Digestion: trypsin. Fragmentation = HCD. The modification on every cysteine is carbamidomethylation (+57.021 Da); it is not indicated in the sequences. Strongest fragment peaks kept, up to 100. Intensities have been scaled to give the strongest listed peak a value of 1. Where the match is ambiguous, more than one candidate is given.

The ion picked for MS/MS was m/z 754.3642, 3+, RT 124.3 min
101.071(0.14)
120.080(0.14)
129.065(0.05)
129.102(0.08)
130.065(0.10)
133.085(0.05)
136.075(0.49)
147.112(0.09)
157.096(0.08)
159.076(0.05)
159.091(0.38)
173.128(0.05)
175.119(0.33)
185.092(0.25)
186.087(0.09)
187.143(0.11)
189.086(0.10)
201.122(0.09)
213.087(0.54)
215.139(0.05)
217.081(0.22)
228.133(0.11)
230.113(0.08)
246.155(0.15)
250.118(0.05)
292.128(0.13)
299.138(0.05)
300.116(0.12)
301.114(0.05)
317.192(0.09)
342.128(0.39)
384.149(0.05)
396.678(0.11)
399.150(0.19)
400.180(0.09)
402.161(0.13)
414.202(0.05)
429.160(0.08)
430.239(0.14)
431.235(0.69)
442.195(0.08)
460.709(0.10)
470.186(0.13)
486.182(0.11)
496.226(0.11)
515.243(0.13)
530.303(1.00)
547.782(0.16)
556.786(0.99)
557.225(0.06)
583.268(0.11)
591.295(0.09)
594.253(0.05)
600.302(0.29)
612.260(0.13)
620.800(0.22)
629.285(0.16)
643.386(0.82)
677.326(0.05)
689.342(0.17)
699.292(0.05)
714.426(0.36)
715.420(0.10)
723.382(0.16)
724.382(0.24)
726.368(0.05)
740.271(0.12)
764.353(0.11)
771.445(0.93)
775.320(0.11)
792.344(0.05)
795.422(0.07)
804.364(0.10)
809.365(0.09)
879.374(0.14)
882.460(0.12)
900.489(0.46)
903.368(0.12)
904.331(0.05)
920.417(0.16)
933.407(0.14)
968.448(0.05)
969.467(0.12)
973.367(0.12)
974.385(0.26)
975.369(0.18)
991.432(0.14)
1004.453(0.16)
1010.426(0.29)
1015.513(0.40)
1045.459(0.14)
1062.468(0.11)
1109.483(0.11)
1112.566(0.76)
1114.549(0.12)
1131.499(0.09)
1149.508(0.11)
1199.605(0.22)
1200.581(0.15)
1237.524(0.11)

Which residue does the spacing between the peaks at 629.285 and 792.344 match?
Between the peaks lies a gap of 163.059, matching tyrosine (Y), for which the residue mass is 163.063.

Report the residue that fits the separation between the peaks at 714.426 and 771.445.
Peak-to-peak difference 57.019; matches glycine (G), residue mass 57.021.

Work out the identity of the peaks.
175.119 is y1 +R, 246.155 is y2 +A, 317.192 is y3 +A, 431.235 is y4 +N, 530.303 is y5 +V, 643.386 is y6 +L, 714.426 is y7 +A, 771.445 is y8 +G, 900.489 is y9 +E, 1015.513 is y10 +D, 1112.566 is y11 +P, 556.786 is y11^2, 1199.605 is y12 +S, 600.302 is y12^2, 217.081 is b2 +TD, 402.161 is b4 +GQ, 515.243 is b5 +L, 629.285 is b6 +N, 792.344 is b7 +Y, 920.417 is b8 +Q, 1149.508 is b11 +AAS, 547.782 is y11-H2O^2, 591.295 is y12-H2O^2, 726.368 is y15-H2O^2, 384.149 is b4-H2O, 612.260 is b6-NH3, 775.320 is b7-NH3, 1045.459 is b10-NH3, 1131.499 is b11-H2O, 189.086 is a2, 764.353 is a7, 129.065 is internal-GA, 157.096 is internal-SP-CO, 159.076 is internal-AS, 185.092 is internal-SP, 186.087 is internal-GQ, 213.087 is internal-PD, 228.133 is internal-LN, 230.113 is internal-AAS, 292.128 is internal-YQ, 300.116 is internal-SPD, 301.114 is internal-DGQ, 342.128 is internal-PDE, 399.150 is internal-PDEG, 429.160 is internal-SPDE, 470.186 is internal-PDEGA, 583.268 is internal-PDEGAL, 101.071 is Imm-Q, 136.075 is Imm-Y

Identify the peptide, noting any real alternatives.
TDGQLNYQAASPDEGALVNAAR (confident, 99%)

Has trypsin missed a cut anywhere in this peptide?
None present.

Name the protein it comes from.
Phospholipid-transporting ATPase IC (ATP8B1, O43520), residues 542 to 563.